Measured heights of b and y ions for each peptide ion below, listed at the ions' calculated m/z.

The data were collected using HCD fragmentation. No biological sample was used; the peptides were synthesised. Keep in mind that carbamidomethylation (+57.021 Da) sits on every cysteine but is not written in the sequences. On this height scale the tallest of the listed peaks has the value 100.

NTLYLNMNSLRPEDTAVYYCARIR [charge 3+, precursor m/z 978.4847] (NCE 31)
peak 175.119 50.0 y1
peak 216.098 100.0 b2
peak 329.182 81.8 b3
peak 492.245 35.3 b4
peak 636.830 89.4 y10(2+)
peak 807.391 16.6 y13(2+)
peak 964.456 23.7 b8
peak 1001.499 17.0 y7
peak 1165.062 14.6 y19(2+)
peak 1221.604 16.7 y20(2+)
peak 1303.136 23.7 y21(2+)

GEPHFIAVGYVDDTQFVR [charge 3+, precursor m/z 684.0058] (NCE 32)
peak 175.119 12.7 y1
peak 187.071 2.1 b2
peak 274.187 5.8 y2
peak 421.183 3.9 b4
peak 421.256 11.7 y3
peak 426.224 1.8 b8(2+)
peak 454.735 1.4 b9(2+)
peak 549.314 9.4 y4
peak 568.251 9.4 b5
peak 650.362 29.9 y5
peak 681.336 12.7 b6
peak 752.373 17.2 b7
peak 765.389 30.0 y6
peak 851.441 10.7 b8
peak 880.416 100.0 y7
peak 908.462 34.3 b9
peak 979.484 33.7 y8
peak 1071.526 23.1 b10
peak 1142.548 3.8 y9
peak 1199.569 8.4 y10

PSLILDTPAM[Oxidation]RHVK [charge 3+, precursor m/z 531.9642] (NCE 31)
peak 147.113 27.2 y1
peak 185.092 55.2 b2
peak 246.181 10.5 y2
peak 298.176 44.4 b3
peak 379.211 2.4 y6(2+)
peak 411.260 16.7 b4
peak 427.737 22.6 y7(2+)
peak 478.261 98.2 y8(2+)
peak 524.344 3.2 b5
peak 535.774 21.8 y9(2+)
peak 539.341 2.6 y4
peak 592.316 63.1 y10(2+)
peak 639.371 13.6 b6
peak 648.858 49.2 y11(2+)
peak 674.856 9.4 b12(2+)
peak 686.377 2.8 y5
peak 705.400 59.5 y12(2+)
peak 724.390 2.4 b13(2+)
peak 740.419 20.1 b7
peak 748.916 100.0 y13(2+)
peak 757.414 6.3 y6
peak 854.466 25.5 y7
peak 955.514 12.0 y8
peak 1070.541 11.7 y9
peak 1183.625 8.0 y10

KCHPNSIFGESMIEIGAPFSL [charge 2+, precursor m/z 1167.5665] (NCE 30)
peak 110.071 0.7 imm H
peak 132.102 0.5 y1
peak 219.134 4.6 y2
peak 289.133 2.4 b2
peak 366.202 5.1 y3
peak 426.192 7.8 b3
peak 463.255 100.0 y4
peak 534.292 10.1 y5
peak 585.772 0.9 b10(2+)
peak 591.314 5.9 y6
peak 629.288 3.4 b11(2+)
peak 637.287 2.0 b5
peak 694.808 6.4 b12(2+)
peak 704.398 7.7 y7
peak 724.320 1.3 b6
peak 751.350 9.6 b13(2+)
peak 815.871 27.0 b14(2+)
peak 833.440 3.6 y8
peak 837.404 6.3 b7
peak 872.413 10.5 b15(2+)
peak 900.924 14.1 b16(2+)
peak 936.443 22.7 b17(2+)
peak 946.524 0.8 y9
peak 984.472 5.0 b8
peak 984.969 2.8 b18(2+)
peak 1041.493 1.3 b9
peak 1058.503 4.9 b19(2+)
peak 1102.019 3.1 b20(2+)
peak 1170.536 4.4 b10
peak 1257.568 1.3 b11
peak 1388.609 2.0 b12
peak 1501.693 2.5 b13
peak 1630.735 1.0 b14

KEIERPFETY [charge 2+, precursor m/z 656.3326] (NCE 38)
peak 182.081 52.5 y1
peak 258.145 14.2 b2
peak 283.129 32.8 y2
peak 328.690 1.8 b5(2+)
peak 371.229 8.9 b3
peak 377.216 1.4 b6(2+)
peak 412.171 1.9 y3
peak 450.751 2.7 b7(2+)
peak 500.271 6.3 b4
peak 515.272 10.8 b8(2+)
peak 559.240 0.7 y4
peak 565.796 4.5 b9(2+)
peak 592.285 0.7 y9(2+)
peak 656.293 13.2 y5
peak 656.373 10.7 b5
peak 753.425 1.0 b6
peak 812.394 23.3 y6
peak 900.494 5.9 b7
peak 941.436 36.7 y7
peak 1029.536 20.8 b8
peak 1054.520 100.0 y8
peak 1130.584 2.9 b9
peak 1183.563 96.6 y9

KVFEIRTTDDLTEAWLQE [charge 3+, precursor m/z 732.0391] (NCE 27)
peak 148.060 15.9 y1
peak 228.171 0.7 b2
peak 276.119 31.5 y2
peak 389.203 9.1 y3
peak 504.282 0.9 b4
peak 575.282 2.4 y4
peak 603.312 3.6 b10(2+)
peak 659.854 3.3 b11(2+)
peak 710.378 8.5 b12(2+)
peak 774.899 26.4 b13(2+)
peak 810.417 100.0 b14(2+)
peak 845.918 1.1 y14(2+)
peak 903.457 50.9 b15(2+)
peak 959.999 27.4 b16(2+)
peak 1024.028 3.6 b17(2+)
peak 1090.589 1.3 b9
peak 1205.616 1.5 b10
peak 1318.700 1.2 b11

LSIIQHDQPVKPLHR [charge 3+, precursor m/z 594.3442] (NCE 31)
peak 175.119 24.2 y1
peak 201.123 36.6 b2
peak 261.661 8.2 y4(2+)
peak 312.178 4.0 y2
peak 314.207 17.4 b3
peak 325.708 6.0 y5(2+)
peak 375.243 0.9 y6(2+)
peak 404.222 0.9 b7(2+)
peak 423.769 13.4 y7(2+)
peak 425.262 4.2 y3
peak 427.292 4.1 b4
peak 468.251 4.4 b8(2+)
peak 487.798 5.7 y8(2+)
peak 516.777 1.3 b9(2+)
peak 522.315 100.0 y4
peak 545.312 11.2 y9(2+)
peak 555.350 1.5 b5
peak 566.311 3.4 b10(2+)
peak 613.841 76.0 y10(2+)
peak 650.410 28.0 y5
peak 677.871 48.8 y11(2+)
peak 678.885 6.1 b12(2+)
peak 692.409 2.1 b6
peak 734.413 93.5 y12(2+)
peak 735.427 15.3 b13(2+)
peak 749.478 6.0 y6
peak 790.955 42.0 y13(2+)
peak 803.957 2.5 b14(2+)
peak 807.436 9.3 b7
peak 834.471 50.6 y14(2+)
peak 846.531 36.4 y7
peak 935.495 16.3 b8
peak 974.589 15.2 y8
peak 1032.547 1.4 b9
peak 1089.616 11.3 y9
peak 1131.616 6.5 b10
peak 1226.675 4.9 y10
peak 1259.711 1.1 b11

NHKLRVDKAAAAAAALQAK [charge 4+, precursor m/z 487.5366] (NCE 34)
peak 147.113 36.3 y1
peak 217.135 5.1 b5(3+)
peak 218.150 22.2 y2
peak 230.150 3.7 y4(2+)
peak 252.109 49.5 b2
peak 265.668 3.4 y5(2+)
peak 301.187 7.7 y6(2+)
peak 336.706 3.9 y7(2+)
peak 346.208 29.8 y3
peak 372.224 4.0 y8(2+)
peak 380.204 4.3 b3
peak 402.235 18.2 b11(3+)
peak 425.914 19.8 b12(3+)
peak 432.246 6.5 b7(2+)
peak 449.593 10.5 b13(3+)
peak 459.293 68.3 y4
peak 473.272 4.4 b14(3+)
peak 493.288 3.0 b4
peak 496.293 7.9 b8(2+)
peak 523.314 15.8 y16(3+)
peak 530.330 100.0 y5
peak 531.812 22.9 b9(2+)
peak 566.012 5.7 y17(3+)
peak 567.331 46.1 b10(2+)
peak 577.332 3.1 b17(3+)
peak 600.341 2.3 y13(2+)
peak 601.367 87.5 y6
peak 602.849 37.2 b11(2+)
peak 638.368 40.9 b12(2+)
peak 649.389 3.1 b5
peak 672.404 49.7 y7
peak 673.886 22.9 b13(2+)
peak 709.405 14.6 b14(2+)
peak 743.441 16.7 y8
peak 744.923 10.2 b15(2+)
peak 814.478 3.7 y9
peak 863.485 6.7 b7

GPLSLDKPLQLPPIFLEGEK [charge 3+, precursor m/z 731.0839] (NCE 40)
peak 147.113 54.6 y1
peak 155.081 100.0 b2
peak 268.166 34.6 b3
peak 276.155 7.0 y2
peak 333.177 25.5 y3
peak 355.198 13.1 b4
peak 462.219 23.9 y4
peak 466.758 15.5 y8(2+)
peak 515.284 47.5 y9(2+)
peak 575.304 18.8 y5
peak 583.309 10.6 b6
peak 692.398 4.5 y12(2+)
peak 711.404 11.6 b7
peak 722.372 42.3 y6
peak 835.456 18.4 y7
peak 921.540 5.2 b9
peak 932.509 54.7 y8
peak 1029.562 83.1 y9
peak 1049.599 10.0 b10
peak 1142.646 9.9 y10

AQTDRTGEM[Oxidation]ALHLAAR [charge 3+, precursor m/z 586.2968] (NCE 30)
peak 175.119 23.1 y1
peak 200.103 32.6 b2
peak 246.156 5.1 y2
peak 284.172 49.3 y5(2+)
peak 317.193 29.8 y3
peak 340.714 11.7 y6(2+)
peak 376.232 4.9 y7(2+)
peak 430.277 53.8 y4
peak 449.750 11.9 y8(2+)
peak 503.717 19.1 b9(2+)
peak 539.235 17.7 b10(2+)
peak 567.336 100.0 y5
peak 593.306 3.7 y11(2+)
peak 664.307 18.6 b12(2+)
peak 671.356 5.7 y12(2+)
peak 680.420 20.4 y6
peak 720.849 3.6 b13(2+)
peak 728.870 8.7 y13(2+)
peak 730.348 4.2 b7
peak 751.457 12.7 y7
peak 756.367 4.4 b14(2+)
peak 779.394 81.9 y14(2+)
peak 791.886 3.3 b15(2+)
peak 843.423 5.4 y15(2+)
peak 859.390 16.4 b8
peak 1077.463 13.0 b10
peak 1190.547 15.4 b11

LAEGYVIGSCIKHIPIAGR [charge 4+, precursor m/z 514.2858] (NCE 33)
peak 175.119 5.4 y1
peak 185.128 34.6 b2
peak 232.140 2.5 y2
peak 257.161 38.4 y5(2+)
peak 303.178 19.9 y3
peak 313.703 1.0 y6(2+)
peak 314.171 3.8 b3
peak 371.193 2.8 b4
peak 382.232 3.6 y7(2+)
peak 416.262 11.2 y4
peak 436.912 1.8 y12(3+)
peak 446.280 1.9 y8(2+)
peak 474.606 3.9 y13(3+)
peak 502.822 1.8 y9(2+)
peak 507.629 1.7 y14(3+)
peak 513.314 100.0 y5
peak 514.610 1.1 b14(3+)
peak 534.256 6.9 b5
peak 561.984 1.1 y15(3+)
peak 582.837 5.1 y10(2+)
peak 626.398 12.4 y6
peak 633.324 8.1 b6
peak 647.684 1.5 y18(3+)
peak 654.864 86.9 y12(2+)
peak 711.406 72.8 y13(2+)
peak 760.940 29.7 y14(2+)
peak 763.457 24.7 y7
peak 842.472 3.7 y15(2+)
peak 870.983 11.0 y16(2+)
peak 891.552 8.6 y8
peak 1004.636 2.3 y9
peak 1308.720 0.9 y12

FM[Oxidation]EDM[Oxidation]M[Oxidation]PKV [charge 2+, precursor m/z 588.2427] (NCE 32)
peak 118.086 2.4 y1
peak 246.181 13.5 y2
peak 295.111 44.9 b2
peak 319.156 4.6 y5(2+)
peak 343.234 59.3 y3
peak 424.154 8.4 b3
peak 441.191 1.7 y7(2+)
peak 490.269 11.4 y4
peak 514.708 20.1 y8(2+)
peak 637.305 24.1 y5
peak 686.216 8.7 b5
peak 752.332 34.4 y6
peak 833.251 4.5 b6
peak 881.374 100.0 y7
peak 1028.410 14.8 y8